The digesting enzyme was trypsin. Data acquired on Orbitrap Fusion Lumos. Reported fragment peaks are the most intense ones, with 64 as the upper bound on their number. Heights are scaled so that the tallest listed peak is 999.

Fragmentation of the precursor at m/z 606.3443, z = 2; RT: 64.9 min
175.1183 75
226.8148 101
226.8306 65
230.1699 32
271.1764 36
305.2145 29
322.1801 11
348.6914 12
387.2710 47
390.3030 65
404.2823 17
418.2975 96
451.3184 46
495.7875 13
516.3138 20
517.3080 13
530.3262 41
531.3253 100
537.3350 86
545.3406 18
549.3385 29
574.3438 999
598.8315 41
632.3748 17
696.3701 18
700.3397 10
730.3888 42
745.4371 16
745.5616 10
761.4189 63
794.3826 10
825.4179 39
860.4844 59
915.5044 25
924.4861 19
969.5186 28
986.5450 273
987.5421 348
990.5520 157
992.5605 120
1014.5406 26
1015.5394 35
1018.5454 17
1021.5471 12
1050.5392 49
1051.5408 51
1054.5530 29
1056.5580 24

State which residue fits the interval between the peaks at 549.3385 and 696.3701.
The peaks are 147.0316 apart, matching methionine (M) with oxidation with residue mass 147.0354.

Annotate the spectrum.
{"175.1183": "y1", "387.2710": "y3", "516.3138": "y4", "794.3826": "y6", "418.2975": "b1", "549.3385": "b2", "696.3701": "b3", "825.4179": "b4", "924.4861": "b5", "271.1764": "y2-NH3", "730.3888": "y6-CH4SO", "531.3253": "b2-H2O", "632.3748": "b3-CH4SO", "761.4189": "b4-CH4SO", "860.4844": "b5-CH4SO", "390.3030": "a1", "574.3438": "parent-CH4SO^2", "305.2145": "intact tag"}

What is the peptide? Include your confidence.
[+304.2071]-IMM[+15.9949]EVIR
Posterior probability: 98%

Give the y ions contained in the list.
y1, y3, y4 and y6.

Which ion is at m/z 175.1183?
The peak at m/z 175.1183 is y1: the last residue (R), charge 1+.